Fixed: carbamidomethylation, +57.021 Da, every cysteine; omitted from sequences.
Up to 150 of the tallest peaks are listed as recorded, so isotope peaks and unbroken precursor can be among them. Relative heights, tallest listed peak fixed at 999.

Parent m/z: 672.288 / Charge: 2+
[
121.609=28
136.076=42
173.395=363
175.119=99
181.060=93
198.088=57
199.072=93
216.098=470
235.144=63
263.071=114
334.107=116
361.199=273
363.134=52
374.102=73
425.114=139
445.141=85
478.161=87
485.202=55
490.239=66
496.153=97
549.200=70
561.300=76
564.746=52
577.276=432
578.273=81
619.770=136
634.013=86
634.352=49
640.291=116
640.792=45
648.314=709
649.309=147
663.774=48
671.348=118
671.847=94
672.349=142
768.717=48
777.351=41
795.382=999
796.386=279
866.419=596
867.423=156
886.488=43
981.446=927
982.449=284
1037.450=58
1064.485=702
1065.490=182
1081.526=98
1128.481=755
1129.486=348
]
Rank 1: SQM[Oxidation]DAFASEWR
Confidence in the match: high
Other candidates: none in contention
Mods: oxidation on M3 | Chemical formula: C57H82N16O20S | Calculated monoisotopic mass: 1342.5612 Da | Share of listed intensity explained: 80% | Backbone bonds with an ion: 9 of 10 | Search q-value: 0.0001 | Protein: DUF948 domain-containing protein (FEAC_02930, A0A0D8FXP8) | Position in protein: 29-39 | Precursor neutral mass: 1342.561 Da | Stretches of unproven order: S1-Q2
Interpreted peaks:
* 175.119 = y(1)
* 198.088 = b(2)-H2O
* 199.072 = b(2)-NH3
* 216.098 = b(2)
* 263.071 = internal M[Oxidation]D
* 334.107 = internal M[Oxidation]DA
* 361.199 = y(2)
* 363.134 = b(3)
* 478.161 = b(4)
* 485.202 = b(5)-CH4SO
* 490.239 = y(3)
* 549.200 = b(5)
* 564.746 = y(9)++
* 577.276 = y(4)
* 619.770 = y(10)-H2O++
* 640.291 = p-CH4SO++
* 640.792 = p-CH4SO++ M+1
* 648.314 = y(5)
* 663.774 = p-NH3++
* 795.382 = y(6)
* 796.386 = y(6) M+1
* 866.419 = y(7)
* 867.423 = y(7) M+1
* 981.446 = y(8)
* 982.449 = y(8) M+1
* 1064.485 = y(9)-CH4SO
* 1065.490 = y(9)-CH4SO M+1
* 1128.481 = y(9)
* 1129.486 = y(9) M+1

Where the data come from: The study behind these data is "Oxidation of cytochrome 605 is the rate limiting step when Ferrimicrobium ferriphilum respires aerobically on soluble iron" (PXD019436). This one is from Ferrimicrobium acidiphilum DSM 19497. Recorded for this sample: run type: fraction series; strain: DSM 19497; material: cells; fraction: basic reverse phase fraction 05. Digested with trypsin. Mass spectrometer Orbitrap Fusion, fragmentation HCD.